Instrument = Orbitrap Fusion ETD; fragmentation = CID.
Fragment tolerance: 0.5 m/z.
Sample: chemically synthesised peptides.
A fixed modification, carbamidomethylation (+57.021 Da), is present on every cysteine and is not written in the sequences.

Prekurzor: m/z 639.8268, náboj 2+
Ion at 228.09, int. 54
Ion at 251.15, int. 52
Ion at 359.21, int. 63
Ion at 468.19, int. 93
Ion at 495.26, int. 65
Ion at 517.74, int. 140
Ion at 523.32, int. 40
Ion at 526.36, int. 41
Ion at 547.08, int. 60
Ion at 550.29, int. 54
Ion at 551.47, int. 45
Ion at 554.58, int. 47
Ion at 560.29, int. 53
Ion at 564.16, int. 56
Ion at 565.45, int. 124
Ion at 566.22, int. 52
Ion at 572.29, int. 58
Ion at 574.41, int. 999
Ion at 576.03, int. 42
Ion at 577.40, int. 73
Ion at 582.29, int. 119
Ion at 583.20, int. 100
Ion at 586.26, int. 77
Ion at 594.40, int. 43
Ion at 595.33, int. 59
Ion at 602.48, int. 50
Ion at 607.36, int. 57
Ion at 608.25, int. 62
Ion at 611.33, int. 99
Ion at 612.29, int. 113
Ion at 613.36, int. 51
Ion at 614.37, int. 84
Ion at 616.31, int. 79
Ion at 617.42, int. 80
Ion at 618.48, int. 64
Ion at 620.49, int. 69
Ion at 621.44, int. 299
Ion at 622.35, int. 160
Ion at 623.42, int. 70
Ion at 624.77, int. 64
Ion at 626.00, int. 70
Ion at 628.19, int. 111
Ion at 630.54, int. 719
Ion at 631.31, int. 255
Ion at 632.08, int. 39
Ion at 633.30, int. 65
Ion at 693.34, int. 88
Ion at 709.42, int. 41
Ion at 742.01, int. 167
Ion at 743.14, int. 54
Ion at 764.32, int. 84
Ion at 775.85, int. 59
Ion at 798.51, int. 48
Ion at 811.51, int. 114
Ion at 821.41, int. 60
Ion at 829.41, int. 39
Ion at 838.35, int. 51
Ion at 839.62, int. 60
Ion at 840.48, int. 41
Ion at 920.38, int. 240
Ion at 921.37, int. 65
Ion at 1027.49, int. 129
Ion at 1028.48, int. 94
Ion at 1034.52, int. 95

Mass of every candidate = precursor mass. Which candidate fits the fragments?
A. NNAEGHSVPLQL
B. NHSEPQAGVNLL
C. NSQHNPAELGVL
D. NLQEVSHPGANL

NHSEPQAGVNLL, choice B. b and y ions matched to peaks: 3 for A, 14 for B, 2 for C and 6 for D.

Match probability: 99%
Fragment assignments:
359.21  y3
586.26  y6
811.51  y8
1027.49  y10
468.19  b4
693.34  b6
764.32  b7
821.41  b8
920.38  b9
1034.52  b10
517.74  b10++
574.41  b11++
547.08  b5-H2O
565.45  b5 or b11-H2O++
630.54  prec-H2O++
921.37  b9 M+1
1028.48  y10 M+1